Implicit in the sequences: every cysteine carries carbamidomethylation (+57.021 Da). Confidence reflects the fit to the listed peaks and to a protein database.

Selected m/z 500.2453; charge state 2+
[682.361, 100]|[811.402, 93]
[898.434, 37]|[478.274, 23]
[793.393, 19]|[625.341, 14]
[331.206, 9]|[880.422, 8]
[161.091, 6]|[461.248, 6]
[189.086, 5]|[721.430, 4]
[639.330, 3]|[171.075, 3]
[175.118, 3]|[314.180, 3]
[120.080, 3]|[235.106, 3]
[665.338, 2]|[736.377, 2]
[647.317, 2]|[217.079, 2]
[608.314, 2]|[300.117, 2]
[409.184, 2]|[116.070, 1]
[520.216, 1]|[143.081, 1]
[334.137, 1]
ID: TSEGFFGVR
How sure: 0.99
Could also be: none
Elemental formula: C45H66N12O14
Calculated mass: 998.4821 Da
Error: -6.1 ppm
Intensity explained: 95%
Backbone bonds with an ion: 7 of 8
Protein match: Isocitrate lyase (PPAR00522_LOCUS6381, A0A7S0YDB3)
Stretches of unproven order: G7-V8
Peaks accounted for: 682.361 -> y6, 811.402 -> y7, 898.434 -> y8, 478.274 -> y4, 793.393 -> y7-H2O, 625.341 -> y5, 331.206 -> y3, 880.422 -> y8-H2O, 161.091 -> a2, 461.248 -> y4-NH3, 189.086 -> b2, 171.075 -> b2-H2O, 175.118 -> y1, 314.180 -> y3-NH3, 120.080 -> immonium F, 665.338 -> y6-NH3, 217.079 -> int SE, 608.314 -> y5-NH3, 300.117 -> b3-H2O, 409.184 -> int GFFG, 334.137 -> int EGF

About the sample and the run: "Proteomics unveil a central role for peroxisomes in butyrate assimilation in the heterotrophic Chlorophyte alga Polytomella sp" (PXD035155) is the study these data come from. The sample was prepared from Polytomella sp. SAG 198.80. Conditions of this sample: strain: SAG 198.80; material: cells; medium: HAP medium with acetate (1 gC/L); time: exponential growth phase. The proteins had been digested by trypsin. The data come from Q Exactive HF.